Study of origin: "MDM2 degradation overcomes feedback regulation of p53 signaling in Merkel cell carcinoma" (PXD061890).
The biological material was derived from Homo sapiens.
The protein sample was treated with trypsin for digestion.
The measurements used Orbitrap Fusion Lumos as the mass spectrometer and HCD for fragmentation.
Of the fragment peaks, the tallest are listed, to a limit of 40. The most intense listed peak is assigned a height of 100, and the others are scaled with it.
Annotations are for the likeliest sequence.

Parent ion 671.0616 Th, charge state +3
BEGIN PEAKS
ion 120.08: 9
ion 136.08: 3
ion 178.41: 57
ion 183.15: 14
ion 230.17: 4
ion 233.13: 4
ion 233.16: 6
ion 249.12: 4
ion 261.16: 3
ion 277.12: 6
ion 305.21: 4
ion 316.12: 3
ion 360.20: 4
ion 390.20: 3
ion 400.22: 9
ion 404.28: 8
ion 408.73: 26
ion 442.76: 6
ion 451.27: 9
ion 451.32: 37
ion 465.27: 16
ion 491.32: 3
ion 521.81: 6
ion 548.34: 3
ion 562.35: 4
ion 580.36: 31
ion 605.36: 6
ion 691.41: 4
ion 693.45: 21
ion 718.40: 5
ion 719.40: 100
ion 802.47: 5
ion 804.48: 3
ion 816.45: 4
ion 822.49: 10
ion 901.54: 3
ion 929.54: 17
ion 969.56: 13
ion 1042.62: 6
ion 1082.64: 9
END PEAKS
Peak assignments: 451.32 -> y1, 580.36 -> y2, 693.45 -> y3, 822.49 -> y4, 969.56 -> y5, 1082.64 -> y6, 404.28 -> b1, 491.32 -> b2, 548.34 -> b3, 605.36 -> b4, 719.40 -> b5, 816.45 -> b6, 929.54 -> b7, 1042.62 -> b8, 562.35 -> y2-H2O, 804.48 -> y4-H2O, 691.41 -> a5, 901.54 -> a7, 233.16 -> LF-CO internal, 249.12 -> FE-CO internal, 261.16 -> LF internal, 277.12 -> FE internal, 316.12 -> SGGN internal, 390.20 -> LFE internal, 120.08 -> immonium F, 305.21 -> tag ion
Putative peptide: [TMTpro]-VSGGNPILFELEK[TMTpro] 99%
Calculated mass: 2010.1647 Da | Precursor mass error: -0.8 ppm | Cleavages seen: 12 of 12 | Protein: Eukaryotic translation initiation factor 2D (EIF2D, P41214) | Taxon: Homo sapiens | Neutral mass: 2010.163 Da | Termini: one end was not made by the enzyme | Residues the ladder does not order: none